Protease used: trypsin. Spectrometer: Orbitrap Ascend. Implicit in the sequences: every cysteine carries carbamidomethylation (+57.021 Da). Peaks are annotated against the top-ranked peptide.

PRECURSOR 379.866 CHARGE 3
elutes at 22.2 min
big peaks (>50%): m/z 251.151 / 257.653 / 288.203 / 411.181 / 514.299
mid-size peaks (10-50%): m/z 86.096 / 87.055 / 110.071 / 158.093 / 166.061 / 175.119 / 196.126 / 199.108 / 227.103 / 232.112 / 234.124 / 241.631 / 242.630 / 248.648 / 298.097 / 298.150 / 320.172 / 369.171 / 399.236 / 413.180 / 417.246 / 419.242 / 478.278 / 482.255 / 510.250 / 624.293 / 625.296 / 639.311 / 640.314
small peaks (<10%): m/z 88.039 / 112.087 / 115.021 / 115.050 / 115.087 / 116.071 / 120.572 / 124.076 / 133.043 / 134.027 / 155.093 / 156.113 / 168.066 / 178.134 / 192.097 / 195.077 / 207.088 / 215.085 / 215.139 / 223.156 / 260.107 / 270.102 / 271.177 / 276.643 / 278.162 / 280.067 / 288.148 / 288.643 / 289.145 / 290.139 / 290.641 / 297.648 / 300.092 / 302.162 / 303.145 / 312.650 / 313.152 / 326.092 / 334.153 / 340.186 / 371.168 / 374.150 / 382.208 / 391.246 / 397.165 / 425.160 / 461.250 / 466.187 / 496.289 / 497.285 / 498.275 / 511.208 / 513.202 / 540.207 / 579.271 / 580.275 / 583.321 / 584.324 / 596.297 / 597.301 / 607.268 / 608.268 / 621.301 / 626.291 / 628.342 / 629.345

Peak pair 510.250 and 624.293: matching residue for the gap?
Measured gap 114.043 versus residue mass 114.043: a match to asparagine (N).

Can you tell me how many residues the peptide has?
9 residues in total.

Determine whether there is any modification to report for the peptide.
No reportable modification.

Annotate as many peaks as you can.
Imm-L/I 86.096
Imm-N 87.055
Imm-H 110.071
Imm-R-NH3 112.087
Imm-C(cam) 133.043
y1-NH3 158.093
y1 175.119
internal-PE-CO 199.108
a2 223.156
internal-PE 227.103
internal-CV-CO 232.112
y4-H2O 2+ 248.648
b2 251.151
y4 2+ 257.653
internal-CV 260.107
internal-HC-CO 270.102
y2-NH3 271.177
y2 288.203
internal-HC 298.097
b5 2+ 312.650
internal-PEI 340.186
internal-CVN 374.150
internal-HCV 397.165
y3-H2O 399.236
b3 411.181
y3 417.246
a4 482.255
y4-H2O 496.289
b4 510.250
internal-HCVN 511.208
y4 514.299
a5 596.297
b5-NH3 607.268
b5 624.293
y5 628.342

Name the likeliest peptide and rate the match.
IHCVNPEIR
ID confidence: very strong

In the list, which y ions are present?
y1, y2, y3, y4 and y5.

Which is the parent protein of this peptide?
Chromosome condensation protein dpy-27 (dpy-27, P48996), residues 706 to 714.

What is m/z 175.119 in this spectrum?
The peak at m/z 175.119 is the ion y1, which here means the last residue (R), charge 1+.

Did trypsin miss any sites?
Zero.